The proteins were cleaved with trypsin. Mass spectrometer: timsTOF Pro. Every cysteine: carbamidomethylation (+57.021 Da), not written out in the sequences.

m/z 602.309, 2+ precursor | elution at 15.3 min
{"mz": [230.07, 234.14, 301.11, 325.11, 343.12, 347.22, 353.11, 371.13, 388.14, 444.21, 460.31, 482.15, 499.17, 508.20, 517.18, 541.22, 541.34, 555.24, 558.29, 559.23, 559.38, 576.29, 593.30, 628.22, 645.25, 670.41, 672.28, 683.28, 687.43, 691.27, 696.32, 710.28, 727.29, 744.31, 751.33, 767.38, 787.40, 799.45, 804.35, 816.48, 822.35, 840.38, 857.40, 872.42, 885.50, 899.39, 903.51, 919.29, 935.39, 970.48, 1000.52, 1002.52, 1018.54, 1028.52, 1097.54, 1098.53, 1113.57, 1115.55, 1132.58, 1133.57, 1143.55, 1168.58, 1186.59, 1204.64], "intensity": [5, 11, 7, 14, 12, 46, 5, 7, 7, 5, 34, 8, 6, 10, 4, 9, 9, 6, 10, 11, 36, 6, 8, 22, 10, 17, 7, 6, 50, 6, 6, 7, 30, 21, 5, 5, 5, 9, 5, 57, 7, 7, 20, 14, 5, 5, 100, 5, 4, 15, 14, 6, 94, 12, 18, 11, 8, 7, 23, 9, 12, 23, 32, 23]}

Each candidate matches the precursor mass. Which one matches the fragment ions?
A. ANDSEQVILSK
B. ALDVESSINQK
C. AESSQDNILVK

The answer is ANDSEQVILSK, option A.

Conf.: 99%
Matched peaks:
mz,ion
903.51,y8
1018.54,y9
816.48,y7
687.43,y6
347.22,y3
559.38,y5
460.31,y4
727.29,b7-NH3
1132.58,y10
628.22,b6-NH3
744.31,b7
857.40,b8
670.41,y6-NH3
970.48,b9
1000.52,y9-H2O
645.25,b6
799.45,y7-NH3
593.30,parent-H2O²⁺
840.38,b8-NH3
388.14,b4
1115.55,y10-NH3
301.11,b3
499.17,b5-H2O
885.50,y8-H2O
517.18,b5